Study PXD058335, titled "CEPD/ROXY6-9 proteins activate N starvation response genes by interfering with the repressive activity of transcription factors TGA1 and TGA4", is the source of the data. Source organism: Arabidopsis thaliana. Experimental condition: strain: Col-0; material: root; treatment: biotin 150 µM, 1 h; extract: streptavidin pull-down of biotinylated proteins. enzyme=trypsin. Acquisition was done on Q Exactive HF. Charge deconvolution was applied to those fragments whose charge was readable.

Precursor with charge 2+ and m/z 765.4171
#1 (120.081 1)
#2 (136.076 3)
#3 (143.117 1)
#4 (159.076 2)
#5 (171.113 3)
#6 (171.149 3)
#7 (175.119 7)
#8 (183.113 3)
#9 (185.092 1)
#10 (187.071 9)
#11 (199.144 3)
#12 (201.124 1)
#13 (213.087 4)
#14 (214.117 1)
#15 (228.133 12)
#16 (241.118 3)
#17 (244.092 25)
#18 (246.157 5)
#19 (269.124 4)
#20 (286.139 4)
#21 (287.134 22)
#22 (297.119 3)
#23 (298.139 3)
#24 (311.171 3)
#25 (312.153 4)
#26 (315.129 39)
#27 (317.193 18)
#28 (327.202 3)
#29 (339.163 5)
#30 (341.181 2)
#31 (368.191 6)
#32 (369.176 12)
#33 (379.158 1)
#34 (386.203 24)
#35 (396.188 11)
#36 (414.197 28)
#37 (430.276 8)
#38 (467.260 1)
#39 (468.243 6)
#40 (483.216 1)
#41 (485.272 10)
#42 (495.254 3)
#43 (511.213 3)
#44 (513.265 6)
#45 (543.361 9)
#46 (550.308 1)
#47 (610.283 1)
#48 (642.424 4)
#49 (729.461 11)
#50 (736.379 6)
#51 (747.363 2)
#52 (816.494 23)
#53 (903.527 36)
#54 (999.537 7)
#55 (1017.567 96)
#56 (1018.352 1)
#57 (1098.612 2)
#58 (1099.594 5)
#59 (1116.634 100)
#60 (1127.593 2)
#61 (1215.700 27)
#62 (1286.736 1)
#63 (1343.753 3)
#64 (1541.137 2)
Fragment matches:
143.117,AV-CO internal
159.076,a2
171.113,AV internal
171.149,VV-CO internal
175.119,y1
187.071,b2
199.144,VV internal
214.117,VN internal
228.133,GAV internal
244.092,b3
246.157,y2
287.134,a4
297.119,b4-H2O
315.129,b4
317.193,y3
327.202,GAVV internal
386.203,a5
396.188,b5-H2O
414.197,b5
430.276,y4
485.272,a6
495.254,b6-H2O
513.265,b6
543.361,y5
550.308,y11-NH3²⁺
610.283,b7-NH3
642.424,y6
729.461,y7
816.494,y8
903.527,y9
1017.567,y10
1116.634,y11
1215.700,y12
1286.736,y13
1343.753,y14
ID: GEGAVVNSSSVLIAAR
Conf.: high
Elemental formula: C64H112N20O23; Error: -0.8 ppm; Matched intensity: 85%; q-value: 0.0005